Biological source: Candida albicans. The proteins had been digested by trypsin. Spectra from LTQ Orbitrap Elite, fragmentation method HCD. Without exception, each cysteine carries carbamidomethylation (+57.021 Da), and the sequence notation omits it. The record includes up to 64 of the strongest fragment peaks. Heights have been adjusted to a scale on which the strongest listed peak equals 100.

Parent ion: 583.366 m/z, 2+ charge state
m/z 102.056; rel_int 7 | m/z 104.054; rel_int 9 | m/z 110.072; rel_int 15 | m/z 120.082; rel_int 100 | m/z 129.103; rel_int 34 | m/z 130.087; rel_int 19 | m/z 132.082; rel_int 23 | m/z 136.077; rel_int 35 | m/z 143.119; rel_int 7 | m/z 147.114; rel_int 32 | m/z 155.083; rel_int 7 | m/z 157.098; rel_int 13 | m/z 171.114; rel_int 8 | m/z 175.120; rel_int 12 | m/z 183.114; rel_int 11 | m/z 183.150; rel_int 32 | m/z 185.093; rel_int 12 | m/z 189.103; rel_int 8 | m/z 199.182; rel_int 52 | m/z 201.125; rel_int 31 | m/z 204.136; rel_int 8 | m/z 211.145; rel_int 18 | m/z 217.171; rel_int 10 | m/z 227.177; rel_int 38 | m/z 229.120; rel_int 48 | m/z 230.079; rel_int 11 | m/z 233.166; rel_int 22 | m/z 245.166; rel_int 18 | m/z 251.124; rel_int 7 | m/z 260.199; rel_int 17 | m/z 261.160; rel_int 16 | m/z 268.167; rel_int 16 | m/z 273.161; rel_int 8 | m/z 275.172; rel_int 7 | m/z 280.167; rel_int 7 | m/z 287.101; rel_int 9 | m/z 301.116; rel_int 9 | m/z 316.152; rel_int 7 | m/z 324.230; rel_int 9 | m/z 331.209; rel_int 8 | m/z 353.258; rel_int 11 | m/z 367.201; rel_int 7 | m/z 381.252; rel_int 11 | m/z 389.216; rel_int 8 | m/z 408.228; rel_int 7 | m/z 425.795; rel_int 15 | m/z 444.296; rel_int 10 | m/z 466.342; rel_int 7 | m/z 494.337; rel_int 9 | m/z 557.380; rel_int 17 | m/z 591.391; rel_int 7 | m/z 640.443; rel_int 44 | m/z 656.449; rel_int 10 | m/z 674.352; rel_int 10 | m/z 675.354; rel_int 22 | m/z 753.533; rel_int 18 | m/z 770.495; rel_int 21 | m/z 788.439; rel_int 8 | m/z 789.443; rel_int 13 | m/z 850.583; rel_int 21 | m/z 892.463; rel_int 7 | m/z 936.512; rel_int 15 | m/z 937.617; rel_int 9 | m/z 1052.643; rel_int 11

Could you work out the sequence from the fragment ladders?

Precursor m/z 583.366 at 2+ works out to 1164.717 Da neutral mass.

y series from the C-terminal end, starting value H2O + H+ (19.018):
y1 147.114: +128.096 = K
y2 260.199: +113.085 = L/I
y(n) 640.443: +380.244 = an unassigned stretch
y(n) 753.533: +113.090 = L/I
y(n) 850.583: +97.050 = P
y(n) 937.617: +87.034 = S
y(n) 1052.643: +115.026 = D
From the last y ion up to MH+: 113.08 = L/I

b ladder (N-terminus first), start = proton (1.007):
b2 229.120: +228.113 = a gap consistent with D + L/I, or E + V, or M + P
b3 316.152: +87.032 = S

That gives LDSPL{380.244}LK; these steps do not settle the rest. Each L may be isoleucine.

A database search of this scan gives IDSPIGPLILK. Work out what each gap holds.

The gap of 380.244 is GPLI, calculated 380.242.
The whole peptide comes to 1164.712 Da, against 1164.717 measured.

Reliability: 0.99
Fragment assignments:
147.11	y1
260.20	y2
640.44	y6
753.53	y7
850.58	y8
425.80	y8++
937.62	y9
1052.64	y10
229.12	b2
316.15	b3
129.10	y1-H2O
130.09	y1-NH3
201.13	a2
268.17	int(PIG)
324.23	int(PLI)
381.25	int(IGPL)
591.39	int(PIGPLI)